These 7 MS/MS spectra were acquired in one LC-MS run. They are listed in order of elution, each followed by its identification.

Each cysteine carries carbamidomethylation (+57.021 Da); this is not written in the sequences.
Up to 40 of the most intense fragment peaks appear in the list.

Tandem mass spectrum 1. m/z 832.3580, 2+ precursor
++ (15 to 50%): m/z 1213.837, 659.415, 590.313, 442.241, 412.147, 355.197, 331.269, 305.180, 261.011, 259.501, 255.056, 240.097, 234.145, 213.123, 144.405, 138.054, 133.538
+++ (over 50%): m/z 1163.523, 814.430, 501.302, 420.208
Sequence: EQDGAGMDTEEPVASK
P(correct): 90%
Mods: none; Order not shown by the fragments: E1-A5, G6-E11, P12-V13, S15-K16
Assignments: y2 at 234.145, b2-H2O at 240.097, y3 at 305.180, PVAS internal at 355.197, b4-H2O at 412.147, y5 at 501.302, y11 at 1163.523

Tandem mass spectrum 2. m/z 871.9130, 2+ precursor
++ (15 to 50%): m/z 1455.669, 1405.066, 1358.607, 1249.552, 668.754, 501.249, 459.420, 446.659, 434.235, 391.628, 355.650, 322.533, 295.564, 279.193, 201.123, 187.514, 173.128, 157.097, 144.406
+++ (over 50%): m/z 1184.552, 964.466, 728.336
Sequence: TVSPSSGYSSQEVASTR
P(correct): 90%
Mods: none; Order not shown by the fragments: T1-V2, G7-Y8, S9-V13, A14-R17
Assignments: a2 at 173.128, b2 at 201.123, y4 at 434.235, y14++ at 728.336, y9 at 964.466, y11 at 1184.552, y13 at 1358.607, y14 at 1455.669

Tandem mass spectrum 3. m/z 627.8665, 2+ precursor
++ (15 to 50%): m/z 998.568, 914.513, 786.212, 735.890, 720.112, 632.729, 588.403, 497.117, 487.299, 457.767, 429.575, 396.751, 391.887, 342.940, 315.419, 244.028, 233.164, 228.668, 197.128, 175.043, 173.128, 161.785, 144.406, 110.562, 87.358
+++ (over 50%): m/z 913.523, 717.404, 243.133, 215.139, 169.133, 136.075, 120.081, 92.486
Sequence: EIVPVMVPSRK
P(correct): 90%
Mods: none; Order not shown by the fragments: E1-I2, P4-V5, M6-V7, P8-K11
Assignments: a2 at 215.139, b2 at 243.133, y4 at 487.299, y6 at 717.404, y8 at 913.523

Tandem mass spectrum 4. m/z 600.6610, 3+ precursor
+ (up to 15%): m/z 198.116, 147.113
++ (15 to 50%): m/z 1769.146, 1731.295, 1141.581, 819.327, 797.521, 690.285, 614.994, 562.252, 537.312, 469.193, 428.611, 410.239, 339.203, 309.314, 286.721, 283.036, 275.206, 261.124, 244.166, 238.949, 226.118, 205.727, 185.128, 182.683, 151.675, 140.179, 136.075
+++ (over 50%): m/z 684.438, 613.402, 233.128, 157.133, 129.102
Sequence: ALPYWNEEIAPQIKK
P(correct): 90%
Mods: none; Order not shown by the fragments: A1-L2, P3-E8, P11-I13
Assignments: y1-H2O at 129.102, imm Y at 136.075, y1 at 147.113, a2 at 157.133, b2 at 185.128, y2 at 275.206, PQI internal at 339.203, IAPQ internal at 410.239, y5 at 613.402, y6 at 684.438, PYWNE internal at 690.285, y7 at 797.521, PYWNEE internal at 819.327

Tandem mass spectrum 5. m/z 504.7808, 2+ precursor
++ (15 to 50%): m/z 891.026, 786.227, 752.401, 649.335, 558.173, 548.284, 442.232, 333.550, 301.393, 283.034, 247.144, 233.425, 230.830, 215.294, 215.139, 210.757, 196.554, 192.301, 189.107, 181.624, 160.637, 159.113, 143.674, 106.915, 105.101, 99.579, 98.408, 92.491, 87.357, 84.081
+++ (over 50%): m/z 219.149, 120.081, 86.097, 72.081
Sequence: VFLTLMER
P(correct): 90%
Mods: none; Order not shown by the fragments: V1-F2, L5-R8
Assignments: imm V at 72.081, imm L/I at 86.097, imm F at 120.081, LT internal at 215.139, a2 at 219.149, b2 at 247.144, y4 at 548.284, y5 at 649.335

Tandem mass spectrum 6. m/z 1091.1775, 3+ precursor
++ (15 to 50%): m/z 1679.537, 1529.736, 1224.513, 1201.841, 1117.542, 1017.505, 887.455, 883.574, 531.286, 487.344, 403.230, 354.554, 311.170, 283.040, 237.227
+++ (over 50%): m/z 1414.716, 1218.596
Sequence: ESASFLEDTYKNDELDPVTTEEQVQEVR
P(correct): 90%
Mods: none; Order not shown by the fragments: E1-L15, P17-V18, T20-E21, E22-V24, E26-R28
Assignments: y3 at 403.230, y4 at 531.286, y7 at 887.455, y9 at 1117.542, y10 at 1218.596, y12 at 1414.716, y13 at 1529.736

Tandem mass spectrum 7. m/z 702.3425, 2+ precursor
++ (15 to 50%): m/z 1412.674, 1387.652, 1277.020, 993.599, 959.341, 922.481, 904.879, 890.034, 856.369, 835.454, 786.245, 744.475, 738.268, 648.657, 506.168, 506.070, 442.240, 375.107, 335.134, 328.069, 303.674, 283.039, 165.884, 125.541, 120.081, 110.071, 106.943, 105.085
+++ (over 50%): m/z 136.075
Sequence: YGNFSLATMFPR
P(correct): 90%
Mods: none; Order not shown by the fragments: Y1-N3, L6-R12
Assignments: imm F at 120.081, imm Y at 136.075, b3 at 335.134, y7 at 835.454, y8 at 922.481

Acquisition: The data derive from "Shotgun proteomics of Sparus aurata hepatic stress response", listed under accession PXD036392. The origin of the sample is Sparus aurata. Recorded for this sample: material: liver; trial: overcrowding; time: 54 days. Digestion: trypsin. Source instrument: Q Exactive.